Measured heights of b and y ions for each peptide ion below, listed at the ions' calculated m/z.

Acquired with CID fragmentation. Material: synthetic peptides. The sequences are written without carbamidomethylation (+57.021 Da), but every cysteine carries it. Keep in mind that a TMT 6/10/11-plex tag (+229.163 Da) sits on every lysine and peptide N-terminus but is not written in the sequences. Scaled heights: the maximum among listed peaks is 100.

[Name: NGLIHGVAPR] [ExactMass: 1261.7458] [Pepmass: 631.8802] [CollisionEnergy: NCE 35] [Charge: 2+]
peak	m/z	I(rel)	label
1	272.172	15	y2
2	318.682	1	y6 2+
3	343.209	19	y3
4	344.213	15	b1
5	382.734	18	b5 2+
6	401.235	21	b2
7	411.245	53	b6 2+
8	442.277	4	y4
9	460.277	3	y9 2+
10	460.779	36	b7 2+
11	496.298	39	b8 2+
12	499.299	37	y5
13	514.319	100	b3
14	544.824	17	b9 2+
15	636.358	8	y6
16	749.442	49	y7
17	764.462	31	b5
18	821.483	17	b6
19	862.526	10	y8
20	919.547	33	y9
21	920.552	51	b7
22	991.589	51	b8
23	1088.641	5	b9

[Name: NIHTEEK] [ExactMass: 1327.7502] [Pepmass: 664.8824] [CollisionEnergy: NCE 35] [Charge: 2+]
peak	m/z	I(rel)	label
1	344.213	62	b1
2	376.276	39	y1
3	412.727	2	b5 2+
4	436.737	5	y5 2+
5	457.297	64	b2
6	477.248	1	b6 2+
7	493.279	2	y6 2+
8	505.318	39	y2
9	594.356	40	b3
10	634.361	36	y3
11	695.404	13	b4
12	735.409	70	y4
13	824.446	27	b5
14	872.468	100	y5
15	953.489	31	b6
16	985.552	32	y6

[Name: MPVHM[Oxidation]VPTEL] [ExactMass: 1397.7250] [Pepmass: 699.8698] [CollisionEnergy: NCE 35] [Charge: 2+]
peak	m/z	I(rel)	label
1	261.145	3	y2
2	361.211	7	b1
3	362.192	3	y3
4	421.217	15	b5 2+
5	421.707	10	y7 2+
6	458.263	2	b2
7	459.245	75	y4
8	470.751	34	b6 2+
9	519.277	3	b7 2+
10	557.332	14	b3
11	558.313	15	y5
12	569.801	13	b8 2+
13	634.322	95	b9 2+
14	694.391	7	b4
15	841.426	16	b5
16	842.408	13	y7
17	940.495	100	b6
18	941.476	55	y8
19	1038.529	6	y9

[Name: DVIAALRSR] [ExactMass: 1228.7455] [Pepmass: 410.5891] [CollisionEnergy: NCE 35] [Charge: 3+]
peak	m/z	I(rel)	label
1	131.579	10	y2 2+
2	175.119	49	y1
3	262.151	23	y2
4	266.172	8	y4 2+
5	301.690	23	y5 2+
6	337.209	23	y6 2+
7	345.197	46	b1
8	393.751	28	y7 2+
9	418.252	5	y3
10	443.285	97	y8 2+
11	444.266	95	b2
12	484.808	36	b7 2+
13	528.324	100	b8 2+
14	531.336	8	y4
15	557.350	69	b3
16	602.373	10	y5
17	628.387	44	b4
18	673.410	80	y6
19	699.424	21	b5
20	786.494	5	y7
21	812.508	3	b6